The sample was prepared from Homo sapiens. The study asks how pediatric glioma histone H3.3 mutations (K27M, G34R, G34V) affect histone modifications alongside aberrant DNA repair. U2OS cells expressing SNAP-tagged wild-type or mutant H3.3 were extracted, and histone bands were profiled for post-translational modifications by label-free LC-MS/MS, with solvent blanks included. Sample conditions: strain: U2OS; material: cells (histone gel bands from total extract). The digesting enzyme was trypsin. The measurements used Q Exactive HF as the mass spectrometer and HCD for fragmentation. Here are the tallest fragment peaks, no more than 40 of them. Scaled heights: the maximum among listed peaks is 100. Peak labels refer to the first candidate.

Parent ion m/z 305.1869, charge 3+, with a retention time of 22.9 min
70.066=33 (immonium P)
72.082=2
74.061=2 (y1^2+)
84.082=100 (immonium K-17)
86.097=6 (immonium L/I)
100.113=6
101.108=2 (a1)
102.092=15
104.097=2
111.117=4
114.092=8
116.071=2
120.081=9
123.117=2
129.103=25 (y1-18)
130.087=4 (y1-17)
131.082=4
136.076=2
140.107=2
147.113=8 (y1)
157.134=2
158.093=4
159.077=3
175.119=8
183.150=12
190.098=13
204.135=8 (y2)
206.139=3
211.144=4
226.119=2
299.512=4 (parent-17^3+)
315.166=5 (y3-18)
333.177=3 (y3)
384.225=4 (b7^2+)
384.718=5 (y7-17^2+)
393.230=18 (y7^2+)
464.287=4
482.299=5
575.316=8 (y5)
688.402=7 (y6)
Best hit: KPLNKEGK (confidence 99%)
Formula: C40H72N12O12
Precursor mass error: -0.4 ppm
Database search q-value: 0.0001
From protein: Small ribosomal subunit protein eS6 (RPS6, P62753)
Protein's organism: Homo sapiens